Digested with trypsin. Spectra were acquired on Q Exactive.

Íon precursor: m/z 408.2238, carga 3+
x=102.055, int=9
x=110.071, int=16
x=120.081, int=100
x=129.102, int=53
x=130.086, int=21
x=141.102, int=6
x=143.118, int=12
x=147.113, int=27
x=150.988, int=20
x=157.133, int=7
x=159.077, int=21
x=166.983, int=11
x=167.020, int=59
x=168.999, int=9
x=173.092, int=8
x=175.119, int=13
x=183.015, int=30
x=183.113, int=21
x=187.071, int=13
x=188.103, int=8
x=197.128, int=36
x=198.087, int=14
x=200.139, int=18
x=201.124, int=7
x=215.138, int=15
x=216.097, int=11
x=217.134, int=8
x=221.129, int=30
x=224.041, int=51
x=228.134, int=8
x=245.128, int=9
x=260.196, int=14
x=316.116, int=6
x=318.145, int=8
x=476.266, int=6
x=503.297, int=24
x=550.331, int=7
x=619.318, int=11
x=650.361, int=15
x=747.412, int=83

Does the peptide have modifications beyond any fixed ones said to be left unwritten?
Nope.

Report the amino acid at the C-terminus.
Lysine (K)

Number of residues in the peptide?
The peptide has 10 residues.

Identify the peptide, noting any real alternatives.
LNTFPFAERK
Posterior probability: 99%

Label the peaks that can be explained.
120.081 = imm. F | 747.412 = y6 | 129.102 = y1-H2O | 147.113 = y1 | 503.297 = y4 | 130.086 = y1-NH3 | 200.139 = a2 | 650.361 = y5 | 102.055 = imm. E | 228.134 = b2

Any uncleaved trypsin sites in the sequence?
Cleavage was missed after R9, for a total of 1.

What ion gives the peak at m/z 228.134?
At m/z 228.134: b2, corresponding to the first 2 residues (LN), charge 1+.